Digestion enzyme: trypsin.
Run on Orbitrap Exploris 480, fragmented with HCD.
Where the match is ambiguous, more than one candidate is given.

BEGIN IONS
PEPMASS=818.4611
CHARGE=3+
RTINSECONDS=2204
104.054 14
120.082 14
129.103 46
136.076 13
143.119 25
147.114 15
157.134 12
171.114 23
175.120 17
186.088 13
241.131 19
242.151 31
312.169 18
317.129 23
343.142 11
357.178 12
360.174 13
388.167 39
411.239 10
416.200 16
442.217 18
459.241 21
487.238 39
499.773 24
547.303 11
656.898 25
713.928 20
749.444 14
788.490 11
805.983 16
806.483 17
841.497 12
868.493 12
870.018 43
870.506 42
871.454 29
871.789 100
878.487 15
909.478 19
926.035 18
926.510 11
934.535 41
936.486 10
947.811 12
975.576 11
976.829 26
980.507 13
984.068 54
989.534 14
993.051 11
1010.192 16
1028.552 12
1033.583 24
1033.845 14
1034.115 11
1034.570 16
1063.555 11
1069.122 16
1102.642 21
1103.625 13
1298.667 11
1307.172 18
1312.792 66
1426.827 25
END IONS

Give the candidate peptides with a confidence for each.
AGGMAVVEGALANPIQSVKLSELAK
Confidence: 0.99

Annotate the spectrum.
immonium M = 104.054; y1-H2O = 129.103; y1 = 147.114; b3 = 186.088; internal-GAL = 242.151; b4 = 317.129; internal-VEGA = 357.178; a5 = 360.174; b5 = 388.167; a6 = 459.241; b6 = 487.238; y5 = 547.303; y12^2 = 656.898; y13^2 = 713.928; y14^2 = 749.444; y7 = 788.490; y15^2 = 805.983; y15^2 13C = 806.483; y16^2 = 841.497; y17^2 = 870.018; y18^2 = 934.535; y19^2 = 984.068; y21^2 = 1069.122; y10 = 1102.642; y12 = 1312.792; y13 = 1426.827

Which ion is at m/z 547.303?
m/z 547.303 is labelled y5, which refers to the last 5 residues (SELAK), charge 1+.